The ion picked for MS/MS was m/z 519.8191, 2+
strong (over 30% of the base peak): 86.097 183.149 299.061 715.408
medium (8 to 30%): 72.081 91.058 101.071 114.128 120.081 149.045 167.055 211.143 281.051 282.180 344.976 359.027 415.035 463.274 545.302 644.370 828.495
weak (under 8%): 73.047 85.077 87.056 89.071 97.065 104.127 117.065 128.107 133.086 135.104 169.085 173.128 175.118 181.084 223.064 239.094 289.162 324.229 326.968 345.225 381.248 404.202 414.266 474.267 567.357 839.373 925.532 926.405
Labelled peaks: imm V 72.081; imm L/I 86.097; y(1) 175.118; a(2) 183.149; b(2) 211.143; int. PLA 282.180; b(3) 324.229; y(3) 345.225; int. PLAV 381.248; y(9)++ 463.274; y(4) 474.267; y(5) 545.302; y(6) 644.370; y(7) 715.408; y(8) 828.495; y(9) 925.532
Call: LPLAVAEAVR 99%
Formula: C47H83N13O13 | Precursor error: +0.3 ppm | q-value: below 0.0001 | Neutral mass: 1037.624 Da | Order taken from the database: A8-V9

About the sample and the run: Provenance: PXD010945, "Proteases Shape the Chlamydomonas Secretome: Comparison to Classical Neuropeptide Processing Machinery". Source organism: Chlamydomonas reinhardtii. The sample: material: soluble secretome of mating gametes; extract: SDS-PAGE gel slice, tryptic digest. The proteins were cleaved with trypsin. The peptides were measured on Orbitrap Fusion.